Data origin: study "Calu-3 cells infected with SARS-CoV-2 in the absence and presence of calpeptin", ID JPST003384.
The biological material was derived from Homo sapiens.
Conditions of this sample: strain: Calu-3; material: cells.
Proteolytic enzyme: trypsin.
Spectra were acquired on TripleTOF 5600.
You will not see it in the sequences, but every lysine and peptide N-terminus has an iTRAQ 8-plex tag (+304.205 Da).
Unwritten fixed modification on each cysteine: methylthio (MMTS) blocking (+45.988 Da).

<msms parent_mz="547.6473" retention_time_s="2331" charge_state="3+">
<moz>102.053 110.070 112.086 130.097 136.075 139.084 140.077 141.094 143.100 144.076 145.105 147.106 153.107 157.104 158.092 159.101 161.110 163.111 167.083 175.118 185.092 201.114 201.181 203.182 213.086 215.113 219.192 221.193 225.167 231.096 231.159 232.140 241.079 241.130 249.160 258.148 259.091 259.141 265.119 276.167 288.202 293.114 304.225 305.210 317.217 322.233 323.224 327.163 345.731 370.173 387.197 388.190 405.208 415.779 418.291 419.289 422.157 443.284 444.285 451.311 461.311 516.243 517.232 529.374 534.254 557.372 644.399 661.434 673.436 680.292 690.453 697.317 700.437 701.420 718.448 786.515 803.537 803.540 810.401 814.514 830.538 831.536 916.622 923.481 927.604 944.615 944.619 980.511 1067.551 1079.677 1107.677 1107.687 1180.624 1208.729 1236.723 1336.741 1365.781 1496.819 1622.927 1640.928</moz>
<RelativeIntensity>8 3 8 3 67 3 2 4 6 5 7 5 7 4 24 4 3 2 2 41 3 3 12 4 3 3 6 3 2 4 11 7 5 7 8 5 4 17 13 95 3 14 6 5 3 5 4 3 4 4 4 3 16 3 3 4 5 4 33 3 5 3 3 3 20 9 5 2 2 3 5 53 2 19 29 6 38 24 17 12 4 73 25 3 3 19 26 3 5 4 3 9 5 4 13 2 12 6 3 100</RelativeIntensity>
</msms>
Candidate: RISGLIYEETR
Certainty: secure, 99%
Modified residues: only the fixed ones; Theoretical neutral mass: 1639.9200 Da; Error: +0.0 ppm; Intensity explained: 73%; Bond coverage: 10 of 10; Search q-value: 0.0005; Protein match: Histone H4 (H4C1, P62805); Taxon: Homo sapiens; Residues whose order the peaks leave open: none
Assigned peaks: 102.053 [imm(E)]; 112.086 [imm(R-NH3)]; 136.075 [imm(Y)]; 158.092 [y1-NH3]; 175.118 [y1]; 213.086 [ET-H2O internal]; 231.096 [ET internal]; 231.159 [b1²⁺]; 259.091 [EE internal]; 259.141 [y2-NH3]; 265.119 [YE-CO internal]; 276.167 [y2]; 293.114 [YE internal]; 387.197 [y3-H2O]; 388.190 [y3-NH3]; 405.208 [y3]; 422.157 [YEE internal]; 461.311 [b1]; 516.243 [y4-H2O]; 517.232 [y4-NH3]; 534.254 [y4]; 557.372 [b2-NH3]; 644.399 [b3-NH3]; 661.434 [b3]; 680.292 [y5-NH3]; 690.453 [a4]; 697.317 [y5]; 700.437 [b4-H2O]; 701.420 [b4-NH3]; 718.448 [b4]; 803.540 [a5]; 810.401 [y6]; 814.514 [b5-NH3]; 831.536 [b5]; 916.622 [a6]; 923.481 [y7]; 927.604 [b6-NH3]; 944.619 [b6]; 980.511 [y8]; 1067.551 [y9]; 1107.687 [b7]; 1180.624 [y10]; 1208.729 [a8]; 1236.723 [b8]; 1365.781 [b9]; 1640.928 [precursor]